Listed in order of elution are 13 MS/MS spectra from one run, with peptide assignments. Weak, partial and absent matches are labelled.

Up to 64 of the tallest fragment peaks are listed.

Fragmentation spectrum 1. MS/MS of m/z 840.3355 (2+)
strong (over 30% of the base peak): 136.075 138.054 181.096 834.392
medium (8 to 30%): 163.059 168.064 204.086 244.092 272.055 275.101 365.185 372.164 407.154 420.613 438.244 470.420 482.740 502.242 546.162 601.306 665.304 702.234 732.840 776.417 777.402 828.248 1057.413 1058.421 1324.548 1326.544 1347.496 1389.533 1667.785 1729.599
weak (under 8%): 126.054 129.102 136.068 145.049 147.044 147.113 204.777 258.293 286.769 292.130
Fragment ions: y1-H2O = 129.102, immonium Y = 136.075, y1 = 147.113, b2-NH3 = 275.101, b2 = 292.130, y3 = 365.185, internal YHA = 372.164, b3 = 407.154, y4-CH4SO = 438.244, y4 = 502.242, y5-CH4SO = 601.306, y5 = 665.304, y11-CH4SO = 1324.548
Proposed sequence: YQDSENYDYHAM(ox)K (99%)
Mass error: -0.3 ppm
Explained intensity: 34%
Bonds covered: 6 of 12
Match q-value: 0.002
Protein match: Uncharacterized protein (MEDL_40995, A0A8S3T8K3)
Protein's organism: Mytilus edulis
Observed mass: 1678.656 Da

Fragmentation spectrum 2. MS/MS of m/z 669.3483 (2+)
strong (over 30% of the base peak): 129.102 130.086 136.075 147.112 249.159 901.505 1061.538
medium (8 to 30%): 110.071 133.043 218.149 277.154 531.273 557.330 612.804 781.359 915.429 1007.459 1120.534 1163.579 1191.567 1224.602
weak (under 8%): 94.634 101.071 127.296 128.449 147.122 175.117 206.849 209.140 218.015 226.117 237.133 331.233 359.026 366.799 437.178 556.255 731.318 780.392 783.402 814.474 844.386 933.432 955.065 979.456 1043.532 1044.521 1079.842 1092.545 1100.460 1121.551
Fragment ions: y1-H2O = 129.102, y1-NH3 = 130.086, immonium C(cam) = 133.043, immonium Y = 136.075, y1 = 147.112, y2 = 218.149, a2 = 249.159, b2 = 277.154, y3 = 331.233, y9++ = 531.273, y5 = 557.330, y10++ = 612.804, b6 = 781.359, y7 = 814.474, y8 = 901.505, b8 = 1007.459, y9-H2O = 1043.532, y9 = 1061.538, a9 = 1092.545, b9 = 1120.534, y10 = 1224.602
Proposed sequence: LYC(cam)STRPELAK (99%)
Mass error: +0.8 ppm
Explained intensity: 77%
Bonds covered: 8 of 10
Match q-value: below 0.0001
Protein match: G protein-coupled receptor kinase (MEDL_46527, A0A8S3TJX5)
Protein's organism: Mytilus edulis
Observed mass: 1336.682 Da

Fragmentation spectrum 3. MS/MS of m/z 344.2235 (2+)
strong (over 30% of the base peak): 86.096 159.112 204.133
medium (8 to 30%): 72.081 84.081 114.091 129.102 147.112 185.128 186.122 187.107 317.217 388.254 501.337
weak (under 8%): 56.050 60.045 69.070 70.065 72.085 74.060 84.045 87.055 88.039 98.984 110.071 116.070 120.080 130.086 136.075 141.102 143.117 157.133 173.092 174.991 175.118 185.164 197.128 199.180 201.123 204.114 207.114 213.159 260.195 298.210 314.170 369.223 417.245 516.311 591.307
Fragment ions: a1 = 60.045, immonium V = 72.081, immonium K-NH3 = 84.081, immonium L/I = 86.096, y1-H2O = 129.102, y1-NH3 = 130.086, y1 = 147.112, internal IA-CO = 157.133, a2 = 159.112, internal IA = 185.128, internal VI-CO = 185.164, y2-H2O = 186.122, b2 = 187.107, y2 = 204.133, internal VI = 213.159, internal IAL = 298.210, y3 = 317.217, y4 = 388.254, y5 = 501.337
Proposed sequence: SVIALGK (98%)
Mass error: -0.3 ppm
Explained intensity: 81%
Bonds covered: 5 of 6
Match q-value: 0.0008
Protein match: Enoyl-CoA hydratase domain-containing protein 3, mitochondrial (MEDL_43579, A0A8S3TPF0)
Protein's organism: Mytilus edulis
Observed mass: 686.432 Da

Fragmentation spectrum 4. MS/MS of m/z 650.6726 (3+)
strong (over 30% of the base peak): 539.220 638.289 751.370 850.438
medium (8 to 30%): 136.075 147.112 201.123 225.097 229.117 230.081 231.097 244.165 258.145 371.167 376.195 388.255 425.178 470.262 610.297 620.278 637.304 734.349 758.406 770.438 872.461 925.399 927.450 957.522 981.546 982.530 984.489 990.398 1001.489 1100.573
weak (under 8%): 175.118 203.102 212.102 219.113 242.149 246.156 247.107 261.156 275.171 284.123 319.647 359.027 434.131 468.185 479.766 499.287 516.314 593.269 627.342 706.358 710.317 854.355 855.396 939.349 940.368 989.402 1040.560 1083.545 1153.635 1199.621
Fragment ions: y1 = 147.112, internal VE-CO = 201.123, b2 = 225.097, internal VE = 229.117, internal QL = 242.149, y2-NH3 = 258.145, y2 = 275.171, b6++ = 319.647, internal NQQ = 371.167, b7++ = 376.195, y3 = 388.255, b4 = 425.178, y4-NH3 = 499.287, y4 = 516.314, b5 = 539.220, a6 = 610.297, b6-H2O = 620.278, y5-NH3 = 627.342, b6 = 638.289, b7-NH3 = 734.349, b7 = 751.370, y6 = 758.406, b8 = 850.438, y7 = 872.461, y8-NH3 = 984.489, y8 = 1001.489, y9-NH3 = 1083.545, y9 = 1100.573, y10 = 1199.621
Proposed sequence: HSEANVLVVENNQQLQK (99%)
Mass error: -0.3 ppm
Explained intensity: 61%
Bonds covered: 13 of 16
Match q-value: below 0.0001
Protein match: long-chain-fatty-acid--CoA ligase (MEDL_51885, A0A8S3UBC2)
Protein's organism: Mytilus edulis
Observed mass: 1948.996 Da

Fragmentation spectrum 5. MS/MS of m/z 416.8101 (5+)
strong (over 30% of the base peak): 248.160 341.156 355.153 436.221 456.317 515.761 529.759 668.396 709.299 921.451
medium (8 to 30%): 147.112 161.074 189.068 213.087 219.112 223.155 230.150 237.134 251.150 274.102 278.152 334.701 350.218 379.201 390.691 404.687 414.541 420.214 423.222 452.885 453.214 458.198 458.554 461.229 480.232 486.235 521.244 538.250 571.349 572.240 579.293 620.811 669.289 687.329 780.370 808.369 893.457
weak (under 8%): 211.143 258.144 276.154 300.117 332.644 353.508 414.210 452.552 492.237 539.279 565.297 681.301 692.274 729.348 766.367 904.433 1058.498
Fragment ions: y1 = 147.112, internal GM-CO = 161.074, internal GM = 189.068, internal LH-CO = 223.155, y2-H2O = 230.150, internal HV = 237.134, y2 = 248.160, internal LH = 251.150, internal DTG = 274.102, internal HVL = 350.218, b9+++ = 353.508, b6++ = 355.153, y3 = 379.201, b7++ = 404.687, b11+++ = 420.214, y4 = 436.221, b4 = 458.198, b12+++ = 458.554, b8++ = 461.229, b13+++ = 492.237, b9-NH3++ = 521.244, b9++ = 529.759, b5 = 572.240, b10++ = 579.293, b11-H2O++ = 620.811, a6 = 681.301, b12++ = 687.329, b6-NH3 = 692.274, b6 = 709.299, b14++ = 766.367, a7 = 780.370, b7 = 808.369, a8 = 893.457, b8-NH3 = 904.433, b8 = 921.451
Proposed sequence: ADRDNHVLHVTDTGIGMTK (99%)
Mass error: -1.3 ppm
Explained intensity: 67%
Bonds covered: 15 of 18
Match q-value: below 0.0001
Protein match: HSP90B (MEDL_30204, A0A8S3S5L7)
Protein's organism: Mytilus edulis
Observed mass: 2079.014 Da

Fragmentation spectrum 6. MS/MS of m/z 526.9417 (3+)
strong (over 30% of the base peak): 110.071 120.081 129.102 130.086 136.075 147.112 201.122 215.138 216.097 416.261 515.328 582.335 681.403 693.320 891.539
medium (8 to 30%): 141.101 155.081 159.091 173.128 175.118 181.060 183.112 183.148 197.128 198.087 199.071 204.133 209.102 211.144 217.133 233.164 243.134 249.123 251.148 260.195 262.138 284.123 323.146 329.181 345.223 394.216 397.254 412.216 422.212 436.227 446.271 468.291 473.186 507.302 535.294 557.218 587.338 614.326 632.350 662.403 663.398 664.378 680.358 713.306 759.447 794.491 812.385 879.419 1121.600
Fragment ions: immonium H = 110.071, y1-H2O = 129.102, y1-NH3 = 130.086, y1 = 147.112, b2-H2O = 198.087, b2-NH3 = 199.071, b2 = 216.097, y2 = 260.195, internal NAH = 323.146, b3 = 329.181, y3 = 397.254, internal VNAH = 422.212, internal NAHL = 436.227, y8++ = 446.271, y4 = 468.291, internal LEDD = 473.186, y5 = 582.335, internal PIVNAH = 632.350, y6-NH3 = 664.378, y6 = 681.403, y7 = 794.491, y8 = 891.539, y10 = 1121.600
Proposed sequence: SQLEDDPIVNAHLK (99%)
Mass error: -1.1 ppm
Explained intensity: 42%
Bonds covered: 11 of 13
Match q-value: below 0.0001
Protein match: PSMD11 (MEDL_53525, A0A8S3U5Z8)
Protein's organism: Mytilus edulis
Observed mass: 1577.803 Da

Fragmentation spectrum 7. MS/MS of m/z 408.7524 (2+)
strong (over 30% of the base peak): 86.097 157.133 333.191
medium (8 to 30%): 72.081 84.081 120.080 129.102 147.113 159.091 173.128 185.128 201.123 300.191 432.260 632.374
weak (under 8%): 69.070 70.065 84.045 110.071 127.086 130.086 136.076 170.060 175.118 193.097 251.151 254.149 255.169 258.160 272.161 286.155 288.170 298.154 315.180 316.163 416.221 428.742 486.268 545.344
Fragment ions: immonium V = 72.081, immonium K-NH3 = 84.081, immonium L/I = 86.097, y1-H2O = 129.102, y1-NH3 = 130.086, y1 = 147.113, a2 = 157.133, immonium W = 159.091, internal IS-CO = 173.128, b2 = 185.128, internal IS = 201.123, b3-H2O = 254.149, internal VW-CO = 258.160, b3 = 272.161, internal VW = 286.155, internal SLV = 300.191, y2-H2O = 315.180, y2-NH3 = 316.163, y2 = 333.191, y3 = 432.260, internal SLVW = 486.268, y4 = 545.344, y5 = 632.374
Proposed sequence: AISLVWK (75%); alternatively ALSIVWK (25%)
The I/L forms fit the peaks equally well.
Observed mass: 815.490 Da

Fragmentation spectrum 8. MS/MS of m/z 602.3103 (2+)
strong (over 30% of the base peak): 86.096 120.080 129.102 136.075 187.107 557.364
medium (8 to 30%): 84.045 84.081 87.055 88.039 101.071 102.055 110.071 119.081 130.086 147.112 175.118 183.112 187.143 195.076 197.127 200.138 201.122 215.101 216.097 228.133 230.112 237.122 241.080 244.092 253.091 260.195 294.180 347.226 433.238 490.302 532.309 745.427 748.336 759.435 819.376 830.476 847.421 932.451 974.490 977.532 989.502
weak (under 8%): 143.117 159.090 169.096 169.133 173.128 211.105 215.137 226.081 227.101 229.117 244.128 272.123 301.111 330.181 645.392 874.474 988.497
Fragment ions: immonium E-H2O = 84.045, immonium K-NH3 = 84.081, immonium L/I = 86.096, immonium N = 87.055, a1 = 88.039, immonium E = 102.055, y1-H2O = 129.102, y1-NH3 = 130.086, y1 = 147.112, a2 = 187.107, b2 = 215.101, y2 = 260.195, internal NEG = 301.111, y3 = 347.226, y5 = 557.364, y7 = 745.427, y8 = 874.474, y9 = 988.497, y9 iso1 = 989.502
Proposed sequence: DVNEGMPLSLK via the M+1 peak (90%)
Explained intensity: 44%
Bonds covered: 7 of 10
Observed mass: 1202.606 Da (M+1 peak)
Another precursor seems to contribute: LNFANIVSQAK, charge 2, m/z 602.84; its peaks: b2 = 228.133, y4 = 433.238, y5 = 532.309, y6 = 645.392, y7 = 759.435, y9 = 977.532

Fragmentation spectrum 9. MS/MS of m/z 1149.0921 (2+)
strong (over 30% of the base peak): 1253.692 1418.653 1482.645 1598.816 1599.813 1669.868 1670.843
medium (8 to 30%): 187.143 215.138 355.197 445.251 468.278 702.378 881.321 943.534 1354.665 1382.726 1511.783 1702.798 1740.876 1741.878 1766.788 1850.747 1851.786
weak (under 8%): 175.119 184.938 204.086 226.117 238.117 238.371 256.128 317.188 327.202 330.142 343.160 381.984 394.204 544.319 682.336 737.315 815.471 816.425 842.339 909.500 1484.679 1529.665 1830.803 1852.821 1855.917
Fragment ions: y1 = 175.119, a2 = 187.143, b2 = 215.138, y3 = 317.188, internal VEN = 343.160, y4 = 445.251, y5 = 544.319, b7-NH3 = 682.336, y7 = 702.378, y8 = 815.471, y9 = 943.534, y12 = 1253.692, b13 = 1354.665, y13 = 1382.726, y14 = 1511.783, y15 = 1598.816, y15 iso1 = 1599.813, y16 = 1669.868, y17 = 1740.876, y17 iso1 = 1741.878
Proposed sequence: TIVENAASEEPNVQLSAVQAAR (99%)
Mass error: +1.6 ppm
Explained intensity: 55%
Bonds covered: 14 of 21
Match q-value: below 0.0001
Observed mass: 2296.170 Da

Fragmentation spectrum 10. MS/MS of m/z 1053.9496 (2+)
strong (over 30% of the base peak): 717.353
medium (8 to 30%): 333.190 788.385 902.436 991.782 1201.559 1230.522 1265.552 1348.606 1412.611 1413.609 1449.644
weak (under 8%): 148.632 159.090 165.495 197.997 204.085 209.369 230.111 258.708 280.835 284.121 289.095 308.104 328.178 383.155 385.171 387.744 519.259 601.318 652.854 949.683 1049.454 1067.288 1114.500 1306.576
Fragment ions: immonium W = 159.090, internal QT = 230.111, internal C(cam)Q = 289.095, internal FC(cam) = 308.104, y2 = 333.190, internal PTGE = 385.171, y4 = 519.259, y6 = 717.353, y7 = 788.385, y8 = 902.436, y9 = 1049.454, y11 = 1265.552, y12-CH4SO = 1348.606, y12 = 1412.611, y12 iso1 = 1413.609
Proposed sequence: ASFC(cam)QTFSEM(ox)NAPTGEWK (90%)
Mass error: +1.1 ppm
Explained intensity: 62%
Bonds covered: 8 of 17
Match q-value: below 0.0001
Observed mass: 2105.885 Da

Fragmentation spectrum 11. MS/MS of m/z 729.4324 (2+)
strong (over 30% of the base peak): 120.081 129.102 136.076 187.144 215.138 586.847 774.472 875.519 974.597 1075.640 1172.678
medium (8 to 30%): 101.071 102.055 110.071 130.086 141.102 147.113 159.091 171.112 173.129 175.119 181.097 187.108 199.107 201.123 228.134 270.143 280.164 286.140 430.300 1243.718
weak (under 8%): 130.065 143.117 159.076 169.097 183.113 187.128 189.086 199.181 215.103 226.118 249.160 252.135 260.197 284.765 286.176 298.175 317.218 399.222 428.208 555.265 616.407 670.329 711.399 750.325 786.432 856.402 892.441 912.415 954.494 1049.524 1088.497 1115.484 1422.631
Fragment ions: y1-H2O = 129.102, y1-NH3 = 130.086, internal AP-CO = 141.102, internal LG-CO = 143.117, y1 = 147.113, internal TG = 159.076, internal AP = 169.097, internal LG = 171.112, internal TV-CO = 173.129, internal PT-H2O = 181.097, internal TV-H2O = 183.113, internal SV = 187.108, a2 = 187.144, internal TS = 189.086, internal PT = 199.107, internal TV = 201.123, b2 = 215.138, internal APT-H2O = 252.135, y2 = 260.197, internal APT = 270.143, internal PTV-H2O = 280.164, b3 = 286.176, internal PTV = 298.175, y3 = 317.218, internal PTVT = 399.222, y4 = 430.300, y12++ = 586.847, y6 = 616.407, y8 = 774.472, y9 = 875.519, y10 = 974.597, y11 = 1075.640, y12 = 1172.678, y13 = 1243.718
Proposed sequence: TLAPTVTGTSVLGIK (99%)
Mass error: +0.1 ppm
Explained intensity: 71%
Bonds covered: 11 of 14
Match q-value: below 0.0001
Protein match: Proteasome subunit beta (MEDL_16952, A0A8S3RB77)
Protein's organism: Mytilus edulis
Observed mass: 1456.850 Da

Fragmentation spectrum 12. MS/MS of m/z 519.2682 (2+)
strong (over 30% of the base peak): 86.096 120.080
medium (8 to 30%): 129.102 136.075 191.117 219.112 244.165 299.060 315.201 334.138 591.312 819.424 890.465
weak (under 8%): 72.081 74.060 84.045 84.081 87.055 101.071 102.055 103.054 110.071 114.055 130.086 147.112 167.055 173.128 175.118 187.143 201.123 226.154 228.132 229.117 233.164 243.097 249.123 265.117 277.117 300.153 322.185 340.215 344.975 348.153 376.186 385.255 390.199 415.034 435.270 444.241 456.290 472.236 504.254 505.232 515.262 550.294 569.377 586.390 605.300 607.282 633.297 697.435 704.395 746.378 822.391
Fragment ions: immonium E-H2O = 84.045, immonium K-NH3 = 84.081, immonium L/I = 86.096, immonium E = 102.055, immonium F = 120.080, y1-H2O = 129.102, y1-NH3 = 130.086, y1 = 147.112, a2 = 191.117, internal DI-CO = 201.123, b2 = 219.112, y2-H2O = 226.154, internal DI = 229.117, y2 = 244.165, internal FE-CO = 249.123, internal FE = 277.117, internal ADI = 300.153, y3 = 315.201, b3 = 334.138, internal FEA = 348.153, internal DIF = 376.186, internal IFE = 390.199, y4 = 444.241, y5 = 591.312, y6 = 704.395, y7 = 819.424, y8 = 890.465
Proposed sequence: FADIFEAPK (99%)
Mass error: -1.1 ppm
Explained intensity: 69%
Bonds covered: 8 of 8
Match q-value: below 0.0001
Observed mass: 1036.522 Da

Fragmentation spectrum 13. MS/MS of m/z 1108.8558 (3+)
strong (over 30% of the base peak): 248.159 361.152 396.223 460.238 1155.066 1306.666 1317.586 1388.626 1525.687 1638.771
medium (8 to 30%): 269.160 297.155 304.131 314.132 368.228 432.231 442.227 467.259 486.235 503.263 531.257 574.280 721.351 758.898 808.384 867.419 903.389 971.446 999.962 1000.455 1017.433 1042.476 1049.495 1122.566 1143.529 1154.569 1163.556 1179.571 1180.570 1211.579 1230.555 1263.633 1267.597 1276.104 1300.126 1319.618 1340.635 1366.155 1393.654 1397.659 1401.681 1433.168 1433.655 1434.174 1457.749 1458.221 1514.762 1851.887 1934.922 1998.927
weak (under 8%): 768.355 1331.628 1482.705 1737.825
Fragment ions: y2 = 248.159, b4-CH4SO = 297.155, internal VGM(ox) = 304.131, internal PDT = 314.132, b4 = 361.152, b5-CH4SO = 396.223, y4-H2O = 442.227, y4 = 460.238, b6-CH4SO = 467.259, y8++ = 486.235, a6 = 503.263, b6 = 531.257, y5 = 574.280, y6 = 721.351, y7 = 808.384, b9 = 903.389, y8 = 971.446, y18++ = 999.962, y18++ iso1 = 1000.455, b10 = 1017.433, y9 = 1042.476, y19++ = 1049.495, y21-CH4SO++ = 1122.566, y10 = 1143.529, y21++ = 1154.569, y21++ iso1 = 1155.066, y22++ = 1211.579, y11 = 1230.555, y23-NH3++ = 1267.597, y23++ = 1276.104, y12 = 1317.586, y24-NH3++ = 1331.628, y13 = 1388.626, y25++ = 1397.659, b27++ = 1433.168, y27++ = 1482.705, y14 = 1525.687, y15 = 1638.771, y16 = 1737.825, y17 = 1851.887, y18-CH4SO = 1934.922, y18 = 1998.927
Proposed sequence: GVGM(ox)VADQENPLVM(ox)NVLHASSTAYSFNPDTK (99%)
Mass error: +0.5 ppm
Explained intensity: 75%
Bonds covered: 22 of 30
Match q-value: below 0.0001
Observed mass: 3323.546 Da

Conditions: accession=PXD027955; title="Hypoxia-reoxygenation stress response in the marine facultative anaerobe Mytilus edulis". Biological source: Mytilus edulis. Protease used: trypsin. Mass spectrometer: Q Exactive.